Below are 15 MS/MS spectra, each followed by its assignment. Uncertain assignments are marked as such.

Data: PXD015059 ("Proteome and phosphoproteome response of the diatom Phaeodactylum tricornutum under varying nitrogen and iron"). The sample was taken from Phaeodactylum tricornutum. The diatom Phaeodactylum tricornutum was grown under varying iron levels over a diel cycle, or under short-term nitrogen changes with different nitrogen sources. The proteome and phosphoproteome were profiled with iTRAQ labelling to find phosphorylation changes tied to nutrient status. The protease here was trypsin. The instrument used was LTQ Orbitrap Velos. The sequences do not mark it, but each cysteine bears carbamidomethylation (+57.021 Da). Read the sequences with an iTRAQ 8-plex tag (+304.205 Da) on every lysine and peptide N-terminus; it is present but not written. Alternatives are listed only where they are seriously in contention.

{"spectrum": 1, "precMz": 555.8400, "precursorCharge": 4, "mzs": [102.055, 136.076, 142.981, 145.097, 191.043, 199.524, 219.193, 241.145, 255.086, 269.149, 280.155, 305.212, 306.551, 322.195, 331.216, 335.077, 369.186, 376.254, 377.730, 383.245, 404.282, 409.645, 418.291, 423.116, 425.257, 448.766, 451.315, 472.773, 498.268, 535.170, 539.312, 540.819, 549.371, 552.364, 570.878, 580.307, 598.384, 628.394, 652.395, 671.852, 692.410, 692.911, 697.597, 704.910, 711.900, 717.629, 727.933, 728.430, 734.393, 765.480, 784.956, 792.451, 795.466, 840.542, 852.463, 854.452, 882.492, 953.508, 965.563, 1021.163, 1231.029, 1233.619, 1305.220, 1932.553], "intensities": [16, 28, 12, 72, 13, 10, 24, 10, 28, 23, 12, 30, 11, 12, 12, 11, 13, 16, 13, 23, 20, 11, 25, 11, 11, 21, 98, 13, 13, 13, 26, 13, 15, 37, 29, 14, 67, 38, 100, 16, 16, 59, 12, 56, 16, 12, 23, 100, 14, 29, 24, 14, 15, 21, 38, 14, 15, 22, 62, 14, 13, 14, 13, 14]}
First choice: FSLIAEDGKVTK
Certainty: 98%
Protein's organism: Phaeodactylum tricornutum
Residues whose order the peaks leave open: F1-S2, G8-V10
Assigned peaks: y1 = 451.315; y2 = 552.364; y5++ = 570.878; y6++ = 628.394; y7++ = 692.911; y8++ = 728.430; b2 = 539.312; b3 = 652.395; b4 = 765.480; b6 = 965.563; EDGK internal = 734.393; imm(E) = 102.055; whole tag = 305.212

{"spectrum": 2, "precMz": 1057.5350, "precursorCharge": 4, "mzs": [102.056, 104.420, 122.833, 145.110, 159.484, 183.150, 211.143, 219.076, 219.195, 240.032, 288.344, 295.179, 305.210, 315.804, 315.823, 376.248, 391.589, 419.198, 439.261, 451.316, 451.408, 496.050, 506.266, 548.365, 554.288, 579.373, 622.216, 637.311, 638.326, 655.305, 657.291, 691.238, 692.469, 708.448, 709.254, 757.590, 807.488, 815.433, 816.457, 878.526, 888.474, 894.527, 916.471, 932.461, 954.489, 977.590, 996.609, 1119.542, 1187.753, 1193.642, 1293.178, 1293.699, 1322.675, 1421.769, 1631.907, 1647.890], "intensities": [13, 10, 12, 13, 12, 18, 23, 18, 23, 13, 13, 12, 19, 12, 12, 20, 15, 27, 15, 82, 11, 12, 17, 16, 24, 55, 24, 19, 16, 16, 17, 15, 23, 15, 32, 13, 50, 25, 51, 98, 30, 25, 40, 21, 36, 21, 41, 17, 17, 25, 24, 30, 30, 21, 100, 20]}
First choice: unknown

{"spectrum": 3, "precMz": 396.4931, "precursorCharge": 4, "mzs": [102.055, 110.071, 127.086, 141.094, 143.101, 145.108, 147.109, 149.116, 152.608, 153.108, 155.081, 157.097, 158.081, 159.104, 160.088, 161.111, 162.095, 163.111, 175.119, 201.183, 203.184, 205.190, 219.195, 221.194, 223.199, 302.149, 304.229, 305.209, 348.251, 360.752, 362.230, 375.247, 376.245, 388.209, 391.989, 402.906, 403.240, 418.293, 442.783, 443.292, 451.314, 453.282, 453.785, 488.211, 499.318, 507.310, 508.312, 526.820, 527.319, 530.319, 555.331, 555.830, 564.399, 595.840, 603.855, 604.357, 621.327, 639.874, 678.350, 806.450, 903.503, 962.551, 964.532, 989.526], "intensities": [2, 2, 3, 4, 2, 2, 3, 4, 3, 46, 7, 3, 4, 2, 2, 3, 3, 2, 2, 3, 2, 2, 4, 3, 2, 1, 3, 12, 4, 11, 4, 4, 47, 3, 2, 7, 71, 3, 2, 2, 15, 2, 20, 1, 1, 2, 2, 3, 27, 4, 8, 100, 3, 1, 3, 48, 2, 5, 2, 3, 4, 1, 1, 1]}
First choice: APGFGELRK
Certainty: 90%
Protein's organism: Phaeodactylum tricornutum
Residues whose order the peaks leave open: G5-E6, L7-R8
Assigned peaks: y1 = 451.314; y3++ = 360.752; y5++ = 453.785; y6++ = 527.319; y7++ = 555.830; y8++ = 604.357; y8+++ = 403.240; b1 = 376.245; b3 = 530.319; y8-NH3++ = 595.840; a1 = 348.251; parent-H2O++++ = 391.989; PG-CO internal = 127.086; PG internal = 155.081; PGF internal = 302.149; PGFGE internal = 488.211; imm(E) = 102.055; whole tag = 305.209

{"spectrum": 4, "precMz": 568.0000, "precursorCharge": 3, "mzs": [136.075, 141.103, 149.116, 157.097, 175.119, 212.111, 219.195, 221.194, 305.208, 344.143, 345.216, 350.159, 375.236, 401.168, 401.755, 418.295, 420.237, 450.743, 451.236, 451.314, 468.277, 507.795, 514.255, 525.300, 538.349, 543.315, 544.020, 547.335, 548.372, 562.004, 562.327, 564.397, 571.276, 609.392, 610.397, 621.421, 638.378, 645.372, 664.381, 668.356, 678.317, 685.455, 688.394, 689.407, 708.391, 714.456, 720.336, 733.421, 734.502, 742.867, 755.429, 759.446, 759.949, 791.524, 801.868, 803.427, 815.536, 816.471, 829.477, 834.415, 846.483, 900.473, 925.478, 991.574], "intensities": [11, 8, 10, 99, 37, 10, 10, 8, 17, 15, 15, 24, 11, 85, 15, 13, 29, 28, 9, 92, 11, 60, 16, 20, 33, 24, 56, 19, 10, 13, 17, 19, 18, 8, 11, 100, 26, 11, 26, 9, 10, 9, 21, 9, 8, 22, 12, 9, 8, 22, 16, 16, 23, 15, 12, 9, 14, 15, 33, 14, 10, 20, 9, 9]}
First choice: RVELPDAIESLR
Certainty: 85%
Other possibilities: anything else (prob. 15%)
Protein's organism: Phaeodactylum tricornutum
Residues whose order the peaks leave open: R1-E3, I8-E9, S10-L11
Assigned peaks: y1 = 175.119; y3 = 375.236; y6 = 688.394; y7 = 803.427; y8 = 900.473; y8++ = 450.743; b3++ = 345.216; b4++ = 401.755; b6++ = 507.795; b7++ = 543.315; b9++ = 664.381; b11-H2O++ = 755.429; parent-H2O+++ = 562.004; parent-NH3+++ = 562.327

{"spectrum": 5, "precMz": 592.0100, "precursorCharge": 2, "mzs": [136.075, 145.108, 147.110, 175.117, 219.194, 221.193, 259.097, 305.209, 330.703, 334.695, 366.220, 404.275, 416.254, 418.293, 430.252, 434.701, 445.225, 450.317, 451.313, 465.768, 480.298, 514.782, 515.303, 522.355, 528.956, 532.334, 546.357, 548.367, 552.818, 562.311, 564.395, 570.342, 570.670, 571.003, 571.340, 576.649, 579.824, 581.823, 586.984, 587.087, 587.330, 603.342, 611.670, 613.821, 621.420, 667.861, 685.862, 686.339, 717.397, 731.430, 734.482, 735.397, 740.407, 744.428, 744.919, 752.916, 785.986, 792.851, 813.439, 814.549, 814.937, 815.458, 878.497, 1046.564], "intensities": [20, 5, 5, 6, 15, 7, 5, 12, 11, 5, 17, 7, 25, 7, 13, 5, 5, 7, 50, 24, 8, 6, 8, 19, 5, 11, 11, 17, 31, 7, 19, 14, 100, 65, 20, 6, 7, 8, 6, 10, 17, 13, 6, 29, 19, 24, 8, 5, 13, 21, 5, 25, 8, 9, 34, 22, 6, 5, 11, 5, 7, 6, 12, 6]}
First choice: unidentified

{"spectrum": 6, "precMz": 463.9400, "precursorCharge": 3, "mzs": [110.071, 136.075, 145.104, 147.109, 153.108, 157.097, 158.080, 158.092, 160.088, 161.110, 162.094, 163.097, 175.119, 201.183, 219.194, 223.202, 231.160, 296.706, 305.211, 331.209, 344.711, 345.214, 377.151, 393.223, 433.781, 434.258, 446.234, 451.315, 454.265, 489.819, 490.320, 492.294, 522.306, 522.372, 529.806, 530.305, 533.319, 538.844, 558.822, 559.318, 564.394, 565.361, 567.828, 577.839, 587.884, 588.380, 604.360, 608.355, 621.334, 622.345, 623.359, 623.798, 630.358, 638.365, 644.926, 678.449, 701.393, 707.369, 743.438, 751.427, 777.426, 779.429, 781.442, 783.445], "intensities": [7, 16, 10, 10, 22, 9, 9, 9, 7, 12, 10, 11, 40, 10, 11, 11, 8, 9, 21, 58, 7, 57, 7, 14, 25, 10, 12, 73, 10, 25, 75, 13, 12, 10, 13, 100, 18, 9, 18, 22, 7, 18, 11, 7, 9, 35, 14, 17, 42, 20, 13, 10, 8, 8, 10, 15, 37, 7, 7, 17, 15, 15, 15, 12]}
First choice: RLDAALDGVR
Certainty: 98%
Protein's organism: Phaeodactylum tricornutum
Residues whose order the peaks leave open: L2-D3
Assigned peaks: y1 = 175.119; y3 = 331.209; y4 = 446.234; y5 = 559.318; y6 = 630.358; y7 = 701.393; b1++ = 231.160; b3++ = 345.214; b7++ = 530.305; b8++ = 558.822; b9++ = 608.355; y1-NH3 = 158.092; b4-NH3 = 743.438; whole tag = 305.211

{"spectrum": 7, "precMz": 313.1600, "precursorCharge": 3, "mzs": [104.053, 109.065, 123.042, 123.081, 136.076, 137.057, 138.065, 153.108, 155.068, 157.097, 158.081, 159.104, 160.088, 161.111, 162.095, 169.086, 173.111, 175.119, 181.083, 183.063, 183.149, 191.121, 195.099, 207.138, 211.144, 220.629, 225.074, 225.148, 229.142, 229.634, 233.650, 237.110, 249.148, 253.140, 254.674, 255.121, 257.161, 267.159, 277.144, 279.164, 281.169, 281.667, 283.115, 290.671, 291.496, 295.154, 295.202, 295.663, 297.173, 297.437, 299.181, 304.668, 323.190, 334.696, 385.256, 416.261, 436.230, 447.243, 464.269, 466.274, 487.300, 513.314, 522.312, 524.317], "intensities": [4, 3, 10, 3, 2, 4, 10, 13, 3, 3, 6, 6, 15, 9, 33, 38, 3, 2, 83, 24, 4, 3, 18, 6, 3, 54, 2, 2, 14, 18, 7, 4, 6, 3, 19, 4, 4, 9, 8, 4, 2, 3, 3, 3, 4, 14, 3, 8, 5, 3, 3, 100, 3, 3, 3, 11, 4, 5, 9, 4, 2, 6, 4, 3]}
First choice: no peptide assigned

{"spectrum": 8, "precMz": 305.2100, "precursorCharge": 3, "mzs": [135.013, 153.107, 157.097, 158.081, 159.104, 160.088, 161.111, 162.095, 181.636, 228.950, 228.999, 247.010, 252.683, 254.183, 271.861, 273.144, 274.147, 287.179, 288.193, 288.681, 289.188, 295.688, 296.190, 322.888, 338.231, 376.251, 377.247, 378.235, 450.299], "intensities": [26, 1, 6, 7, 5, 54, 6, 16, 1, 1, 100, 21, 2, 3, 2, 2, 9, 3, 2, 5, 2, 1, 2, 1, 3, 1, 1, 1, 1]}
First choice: none found

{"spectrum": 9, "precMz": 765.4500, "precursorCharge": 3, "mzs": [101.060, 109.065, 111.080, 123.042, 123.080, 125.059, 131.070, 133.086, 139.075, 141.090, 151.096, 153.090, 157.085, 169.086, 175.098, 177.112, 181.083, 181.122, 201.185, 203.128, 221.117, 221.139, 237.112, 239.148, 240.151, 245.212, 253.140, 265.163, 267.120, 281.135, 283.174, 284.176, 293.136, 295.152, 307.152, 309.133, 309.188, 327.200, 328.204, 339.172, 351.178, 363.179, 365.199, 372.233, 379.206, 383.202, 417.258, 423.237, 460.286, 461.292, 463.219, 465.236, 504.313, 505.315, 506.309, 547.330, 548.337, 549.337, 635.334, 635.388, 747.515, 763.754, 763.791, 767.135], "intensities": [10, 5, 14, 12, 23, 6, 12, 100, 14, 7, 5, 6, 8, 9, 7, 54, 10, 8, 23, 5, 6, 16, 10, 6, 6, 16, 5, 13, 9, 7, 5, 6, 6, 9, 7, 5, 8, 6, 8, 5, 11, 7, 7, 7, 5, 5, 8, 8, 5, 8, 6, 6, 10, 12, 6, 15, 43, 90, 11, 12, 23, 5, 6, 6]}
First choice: not identified

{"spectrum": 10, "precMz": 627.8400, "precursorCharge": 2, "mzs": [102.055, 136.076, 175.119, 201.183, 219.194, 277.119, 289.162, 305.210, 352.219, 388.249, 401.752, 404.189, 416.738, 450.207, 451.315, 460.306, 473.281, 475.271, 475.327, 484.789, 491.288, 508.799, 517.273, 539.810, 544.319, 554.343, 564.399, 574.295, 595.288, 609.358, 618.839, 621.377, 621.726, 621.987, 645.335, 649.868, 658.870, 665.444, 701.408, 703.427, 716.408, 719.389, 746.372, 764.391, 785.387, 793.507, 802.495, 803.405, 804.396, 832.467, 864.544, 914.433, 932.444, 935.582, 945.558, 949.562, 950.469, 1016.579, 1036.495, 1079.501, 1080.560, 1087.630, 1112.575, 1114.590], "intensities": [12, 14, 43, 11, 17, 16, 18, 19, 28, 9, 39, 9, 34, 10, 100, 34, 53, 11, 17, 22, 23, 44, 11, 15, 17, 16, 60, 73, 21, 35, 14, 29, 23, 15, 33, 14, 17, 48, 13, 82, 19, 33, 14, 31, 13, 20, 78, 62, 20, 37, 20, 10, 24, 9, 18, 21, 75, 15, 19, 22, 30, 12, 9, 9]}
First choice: none found

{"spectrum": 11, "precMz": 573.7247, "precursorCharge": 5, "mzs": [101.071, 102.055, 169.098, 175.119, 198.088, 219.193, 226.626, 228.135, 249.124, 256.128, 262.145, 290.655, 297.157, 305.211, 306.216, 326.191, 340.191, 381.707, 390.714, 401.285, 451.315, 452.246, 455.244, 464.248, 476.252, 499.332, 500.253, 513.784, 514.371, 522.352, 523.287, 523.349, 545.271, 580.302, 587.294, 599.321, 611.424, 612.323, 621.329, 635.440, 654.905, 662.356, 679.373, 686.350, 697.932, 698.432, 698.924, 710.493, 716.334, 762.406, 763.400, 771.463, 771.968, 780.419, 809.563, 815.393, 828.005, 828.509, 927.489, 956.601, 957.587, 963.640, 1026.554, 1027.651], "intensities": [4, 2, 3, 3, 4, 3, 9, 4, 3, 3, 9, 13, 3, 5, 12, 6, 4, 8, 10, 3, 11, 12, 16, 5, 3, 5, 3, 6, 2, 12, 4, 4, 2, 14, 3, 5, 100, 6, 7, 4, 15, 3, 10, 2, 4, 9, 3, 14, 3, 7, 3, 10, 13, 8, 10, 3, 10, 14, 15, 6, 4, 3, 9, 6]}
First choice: M(ox)AGVTFVQSVESPALAM(ox)VVPLLLR
Certainty: 99%
Protein's organism: Phaeodactylum tricornutum
Residues whose order the peaks leave open: Q8-E11, P13-L15
Assigned peaks: y1 = 175.119; y3 = 401.285; y4 = 514.371; y5 = 611.424; y5++ = 306.216; y6 = 710.493; y7 = 809.563; y8 = 956.601; y9 = 1027.651; y12++ = 654.905; y13++ = 698.432; b1 = 452.246; b2 = 523.287; b3 = 580.302; b4 = 679.373; b5 = 780.419; b6 = 927.489; b7 = 1026.554; y9-CH4SO = 963.640; b5-H2O = 762.406; PA internal = 169.098; VQ internal = 228.135; TF internal = 249.124; SPA internal = 256.128; TFVQ internal = 476.252; PALAM(ox) internal = 500.253; PALAM(ox)V internal = 599.321; imm(Q) = 101.071; imm(E) = 102.055; whole tag = 305.211

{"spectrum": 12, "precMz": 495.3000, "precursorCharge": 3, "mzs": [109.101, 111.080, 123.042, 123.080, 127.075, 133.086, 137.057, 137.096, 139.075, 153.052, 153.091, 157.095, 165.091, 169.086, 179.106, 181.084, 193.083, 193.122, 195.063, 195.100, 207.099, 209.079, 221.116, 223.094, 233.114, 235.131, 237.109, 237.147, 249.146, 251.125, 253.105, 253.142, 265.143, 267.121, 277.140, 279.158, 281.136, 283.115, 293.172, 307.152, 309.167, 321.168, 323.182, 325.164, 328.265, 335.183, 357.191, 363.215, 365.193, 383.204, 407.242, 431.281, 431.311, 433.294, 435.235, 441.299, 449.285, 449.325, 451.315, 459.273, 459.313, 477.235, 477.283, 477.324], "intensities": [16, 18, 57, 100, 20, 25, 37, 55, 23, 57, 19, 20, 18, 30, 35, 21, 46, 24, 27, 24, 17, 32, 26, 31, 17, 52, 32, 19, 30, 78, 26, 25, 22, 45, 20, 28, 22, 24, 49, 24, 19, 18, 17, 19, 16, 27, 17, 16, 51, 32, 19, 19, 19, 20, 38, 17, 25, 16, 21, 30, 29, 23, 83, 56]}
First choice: unknown

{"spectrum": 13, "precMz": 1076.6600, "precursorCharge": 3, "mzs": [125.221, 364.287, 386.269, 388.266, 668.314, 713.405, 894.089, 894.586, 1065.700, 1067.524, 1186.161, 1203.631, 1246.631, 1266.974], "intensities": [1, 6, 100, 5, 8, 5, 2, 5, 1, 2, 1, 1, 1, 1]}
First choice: unidentified

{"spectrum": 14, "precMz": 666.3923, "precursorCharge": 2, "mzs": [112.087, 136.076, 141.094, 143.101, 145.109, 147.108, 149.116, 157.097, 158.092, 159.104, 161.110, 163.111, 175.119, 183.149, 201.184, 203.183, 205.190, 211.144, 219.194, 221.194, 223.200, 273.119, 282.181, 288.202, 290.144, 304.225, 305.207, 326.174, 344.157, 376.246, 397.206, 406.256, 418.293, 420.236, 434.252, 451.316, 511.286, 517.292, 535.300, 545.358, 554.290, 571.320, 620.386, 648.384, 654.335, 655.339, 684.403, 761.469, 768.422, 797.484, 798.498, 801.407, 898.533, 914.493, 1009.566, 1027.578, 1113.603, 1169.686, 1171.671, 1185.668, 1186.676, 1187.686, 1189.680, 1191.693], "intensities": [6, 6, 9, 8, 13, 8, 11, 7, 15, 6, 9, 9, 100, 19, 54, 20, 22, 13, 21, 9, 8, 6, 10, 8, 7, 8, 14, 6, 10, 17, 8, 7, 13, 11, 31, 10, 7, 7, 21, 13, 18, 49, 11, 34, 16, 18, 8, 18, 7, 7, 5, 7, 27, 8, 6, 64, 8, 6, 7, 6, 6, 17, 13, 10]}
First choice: ETLIPIADR
Certainty: 95%
Protein's organism: Phaeodactylum tricornutum
Residues whose order the peaks leave open: P5-A7
Assigned peaks: y1 = 175.119; y2 = 290.144; y5 = 571.320; y6 = 684.403; y7 = 797.484; y8 = 898.533; b1 = 434.252; b2 = 535.300; b3 = 648.384; b4 = 761.469; y1-NH3 = 158.092; y2-NH3 = 273.119; y3-NH3 = 344.157; y5-NH3 = 554.290; b2-H2O = 517.292; a1 = 406.256; a3 = 620.386; PIA internal = 282.181; PIAD internal = 397.206; imm(R-NH3) = 112.087

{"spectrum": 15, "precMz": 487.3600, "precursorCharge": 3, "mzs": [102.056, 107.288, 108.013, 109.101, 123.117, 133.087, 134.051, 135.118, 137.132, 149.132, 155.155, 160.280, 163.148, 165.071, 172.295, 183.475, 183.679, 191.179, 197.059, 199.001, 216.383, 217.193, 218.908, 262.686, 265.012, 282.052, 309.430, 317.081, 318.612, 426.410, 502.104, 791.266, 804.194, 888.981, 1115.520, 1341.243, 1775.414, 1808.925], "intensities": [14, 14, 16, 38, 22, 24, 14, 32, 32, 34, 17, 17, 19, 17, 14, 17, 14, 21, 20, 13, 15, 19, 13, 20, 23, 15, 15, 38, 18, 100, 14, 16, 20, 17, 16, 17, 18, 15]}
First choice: no peptide assigned